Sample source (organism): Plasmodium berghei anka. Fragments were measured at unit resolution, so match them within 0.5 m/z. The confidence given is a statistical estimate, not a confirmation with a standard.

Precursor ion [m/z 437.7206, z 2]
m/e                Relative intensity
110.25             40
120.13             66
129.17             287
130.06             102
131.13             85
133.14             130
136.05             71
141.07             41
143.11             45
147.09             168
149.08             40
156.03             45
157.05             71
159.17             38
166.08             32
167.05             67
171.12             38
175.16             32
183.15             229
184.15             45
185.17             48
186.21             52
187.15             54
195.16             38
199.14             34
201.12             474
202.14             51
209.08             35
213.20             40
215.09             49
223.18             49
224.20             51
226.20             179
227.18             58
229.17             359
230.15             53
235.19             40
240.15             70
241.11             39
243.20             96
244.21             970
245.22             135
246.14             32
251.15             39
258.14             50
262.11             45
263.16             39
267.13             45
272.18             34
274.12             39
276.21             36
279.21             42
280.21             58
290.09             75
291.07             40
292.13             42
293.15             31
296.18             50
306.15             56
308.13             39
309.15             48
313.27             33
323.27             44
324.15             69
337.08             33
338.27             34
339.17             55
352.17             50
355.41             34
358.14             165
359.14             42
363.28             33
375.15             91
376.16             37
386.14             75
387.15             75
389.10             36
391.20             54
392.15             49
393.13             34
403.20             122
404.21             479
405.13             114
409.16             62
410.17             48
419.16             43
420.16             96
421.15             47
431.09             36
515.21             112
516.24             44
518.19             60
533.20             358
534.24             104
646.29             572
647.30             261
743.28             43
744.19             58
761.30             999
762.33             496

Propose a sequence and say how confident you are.
IDIEC[Carbamidomethyl]PK
Confidence in the match: very high

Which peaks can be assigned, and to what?
129.17 y1-H2O
147.09 y1
201.12 a2
226.20 y2-H2O
229.17 b2
244.21 y2
324.15 b3-H2O
386.14 y3-H2O
404.21 y3
405.13 y3 13C
515.21 y4-H2O
533.20 y4
534.24 y4 13C
646.29 y5
647.30 y5 13C
743.28 y6-H2O
761.30 y6
762.33 y6 13C

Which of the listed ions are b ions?
b2.